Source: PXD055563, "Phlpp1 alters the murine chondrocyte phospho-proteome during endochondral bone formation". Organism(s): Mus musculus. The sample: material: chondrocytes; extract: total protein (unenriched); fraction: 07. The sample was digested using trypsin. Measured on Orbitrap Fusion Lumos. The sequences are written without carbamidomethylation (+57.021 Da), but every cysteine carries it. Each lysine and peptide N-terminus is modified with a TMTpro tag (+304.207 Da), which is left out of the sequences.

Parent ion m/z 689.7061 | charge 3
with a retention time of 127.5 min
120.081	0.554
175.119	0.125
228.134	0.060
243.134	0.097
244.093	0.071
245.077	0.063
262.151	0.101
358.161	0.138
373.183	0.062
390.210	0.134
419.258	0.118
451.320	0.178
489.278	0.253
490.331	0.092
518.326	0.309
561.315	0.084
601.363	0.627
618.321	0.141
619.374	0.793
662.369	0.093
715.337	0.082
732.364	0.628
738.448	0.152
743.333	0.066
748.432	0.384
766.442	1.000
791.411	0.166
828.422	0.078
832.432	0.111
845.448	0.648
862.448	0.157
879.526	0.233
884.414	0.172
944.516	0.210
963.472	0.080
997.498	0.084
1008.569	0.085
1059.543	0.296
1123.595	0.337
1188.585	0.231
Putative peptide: GGVTFLEDVLNEVQSR
Confidence: 0.99
Explained intensity: 87% | Cleavages seen: 14 of 15 | Protein match: Probable arginine--tRNA ligase, mitochondrial (Rars2, Q3U186) | Position in protein: 388-403 | Organism: Mus musculus | Observed mass: 2066.096 Da
Peaks accounted for: 766.442 [b5+]; 619.374 [b4+]; 845.448 [y7+]; 732.364 [y6+]; 601.363 [b4-H2O+]; 120.081 [Imm-F]; 748.432 [b5-H2O+]; 1123.595 [b8+]; 518.326 [b3+]; 1059.543 [y9+]; 489.278 [y4+]; 879.526 [b6+]; 1188.585 [y10+]; 944.516 [y8+]; 738.448 [a5+]; 618.321 [y5+]; 358.161 [int(LED)]; 390.210 [y3+]; 175.119 [y1+]; 419.258 [b2+]; 262.151 [y2+]; 243.134 [int(LE)]; 490.331 [a3+]; 1008.569 [b7+]; 715.337 [y6-NH3+]; 828.422 [y7-NH3+]; 244.093 [int(NE)]; 245.077 [int(ED)]; 373.183 [y3-NH3+]; 228.134 [int(LN)]